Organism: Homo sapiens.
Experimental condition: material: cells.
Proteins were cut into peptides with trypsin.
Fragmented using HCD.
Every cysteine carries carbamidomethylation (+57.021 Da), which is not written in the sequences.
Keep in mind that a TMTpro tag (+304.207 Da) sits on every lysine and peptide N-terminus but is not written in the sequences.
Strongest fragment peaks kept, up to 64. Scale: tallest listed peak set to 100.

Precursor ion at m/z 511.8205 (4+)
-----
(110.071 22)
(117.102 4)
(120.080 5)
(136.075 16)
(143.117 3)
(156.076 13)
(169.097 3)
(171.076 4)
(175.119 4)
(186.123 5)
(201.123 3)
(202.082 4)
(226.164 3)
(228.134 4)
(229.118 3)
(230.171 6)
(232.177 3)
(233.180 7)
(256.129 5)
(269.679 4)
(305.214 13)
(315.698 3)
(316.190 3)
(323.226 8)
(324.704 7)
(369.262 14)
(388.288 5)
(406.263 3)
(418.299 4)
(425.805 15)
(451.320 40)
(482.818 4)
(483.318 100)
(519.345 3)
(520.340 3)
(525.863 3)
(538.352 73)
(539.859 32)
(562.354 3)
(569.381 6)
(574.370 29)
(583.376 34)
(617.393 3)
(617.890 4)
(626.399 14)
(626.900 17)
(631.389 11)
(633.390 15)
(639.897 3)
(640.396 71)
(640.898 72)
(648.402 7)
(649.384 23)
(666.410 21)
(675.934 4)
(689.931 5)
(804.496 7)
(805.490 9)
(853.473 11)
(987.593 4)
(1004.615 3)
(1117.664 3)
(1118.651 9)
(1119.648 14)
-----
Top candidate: KLDLSNVQSK
ID confidence: 0.99
Mods: only the fixed ones | Intensity explained: 69% | Bond coverage: 9 of 9 | Protein: Microtubule-associated protein tau (MAPT, P10636) | Species: Homo sapiens | Residues the ladder does not order: none
Ion assignments: 201.123 = LS internal, 202.082 = SN internal, 226.164 = y1^2+, 228.134 = VQ internal, 229.118 = LD internal, 269.679 = y2^2+, 305.214 = whole tag, 324.704 = y3-H2O^2+, 369.262 = b1^2+, 425.805 = b2^2+, 451.320 = y1, 483.318 = b3^2+, 520.340 = y2-H2O, 538.352 = y2, 539.859 = b4^2+, 574.370 = b5-H2O^2+, 583.376 = b5^2+, 631.389 = b6-H2O^2+, 640.396 = b6^2+, 640.898 = b6^2+ iso1, 648.402 = y3-H2O, 649.384 = y3-NH3, 666.410 = y3, 689.931 = b7^2+